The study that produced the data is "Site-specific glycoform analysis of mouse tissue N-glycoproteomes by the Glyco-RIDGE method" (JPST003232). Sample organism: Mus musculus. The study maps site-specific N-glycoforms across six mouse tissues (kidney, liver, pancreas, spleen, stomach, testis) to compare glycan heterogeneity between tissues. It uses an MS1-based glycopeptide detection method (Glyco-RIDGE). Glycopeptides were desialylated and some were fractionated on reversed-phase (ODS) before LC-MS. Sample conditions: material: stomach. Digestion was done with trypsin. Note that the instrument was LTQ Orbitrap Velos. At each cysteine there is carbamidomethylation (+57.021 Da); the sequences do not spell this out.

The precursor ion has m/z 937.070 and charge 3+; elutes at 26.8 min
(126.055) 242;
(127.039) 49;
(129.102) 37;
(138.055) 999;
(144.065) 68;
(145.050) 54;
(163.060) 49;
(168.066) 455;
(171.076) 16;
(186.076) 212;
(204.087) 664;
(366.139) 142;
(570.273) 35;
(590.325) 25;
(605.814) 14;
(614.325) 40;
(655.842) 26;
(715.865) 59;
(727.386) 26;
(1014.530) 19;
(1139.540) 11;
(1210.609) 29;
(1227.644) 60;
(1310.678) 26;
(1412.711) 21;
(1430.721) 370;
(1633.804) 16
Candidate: VN(HexNAc3Hex6)SSLHSQISR (fairly confident)
Modified residues: an N-glycan of composition HexNAc3Hex6 on N2 | Share of listed intensity explained: 84% | Protein: Laminin subunit gamma-1 (Lamc1, P02468) | Order taken from the database: V1-N2, S3-L5, S7-R11
Marked peaks: 138.055 [HexNAc fragment oxonium] | 204.087 [HexNAc oxonium] | 168.066 [HexNAc-2H2O oxonium] | 1430.721 [Y1] | 186.076 [HexNAc-H2O oxonium] | 366.139 [HexHexNAc oxonium] | 144.065 [HexNAc fragment oxonium] | 1227.644 [Y0] | 715.865 [Y1^2+] | 614.325 [Y0^2+] | 727.386 [y6] | 590.325 [y5] | 1014.530 [y9] | 1633.804 [Y2]